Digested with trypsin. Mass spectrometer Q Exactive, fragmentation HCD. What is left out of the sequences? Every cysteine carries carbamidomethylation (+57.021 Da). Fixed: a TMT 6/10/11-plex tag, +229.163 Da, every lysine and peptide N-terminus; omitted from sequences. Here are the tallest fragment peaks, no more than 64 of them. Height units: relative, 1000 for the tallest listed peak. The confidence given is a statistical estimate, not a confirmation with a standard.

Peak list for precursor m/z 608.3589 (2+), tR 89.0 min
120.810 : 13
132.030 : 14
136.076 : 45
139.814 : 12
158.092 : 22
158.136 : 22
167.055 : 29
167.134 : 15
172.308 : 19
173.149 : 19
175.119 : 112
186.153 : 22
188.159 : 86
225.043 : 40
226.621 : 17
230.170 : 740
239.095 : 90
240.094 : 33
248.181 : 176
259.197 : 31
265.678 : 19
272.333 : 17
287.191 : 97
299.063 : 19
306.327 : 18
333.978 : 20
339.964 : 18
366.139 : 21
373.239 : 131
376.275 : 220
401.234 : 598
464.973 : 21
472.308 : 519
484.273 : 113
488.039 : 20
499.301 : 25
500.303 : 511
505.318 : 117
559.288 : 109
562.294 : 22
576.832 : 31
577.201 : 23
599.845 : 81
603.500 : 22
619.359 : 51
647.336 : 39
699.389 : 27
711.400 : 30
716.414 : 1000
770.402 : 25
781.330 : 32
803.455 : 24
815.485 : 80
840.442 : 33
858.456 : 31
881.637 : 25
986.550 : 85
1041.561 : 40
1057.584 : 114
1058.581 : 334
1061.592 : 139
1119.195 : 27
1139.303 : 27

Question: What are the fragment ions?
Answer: 376.275 -> y1 +K, 505.318 -> y2 +E, 619.359 -> y3 +N, 716.414 -> y4 +P, 815.485 -> y5 +V, 287.191 -> b1 +G, 401.234 -> b2 +N, 500.303 -> b3 +V, 711.400 -> b5 +PN, 840.442 -> b6 +E, 699.389 -> y4-NH3, 259.197 -> a1, 373.239 -> a2, 472.308 -> a3, 599.845 -> precursor-NH3++, 230.170 -> intact tag

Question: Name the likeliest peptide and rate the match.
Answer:
1. GNVPNEK, 99%

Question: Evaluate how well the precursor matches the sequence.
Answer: We calculate m/z 608.3585, so the error is +0.6 ppm.

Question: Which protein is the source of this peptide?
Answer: Protein ITPRID2 (ITPRID2, P28290), residues 71 to 77.

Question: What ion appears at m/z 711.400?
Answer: The ion observed at m/z 711.400 is b5. It represents the first 5 residues (GNVPN), charge 1+.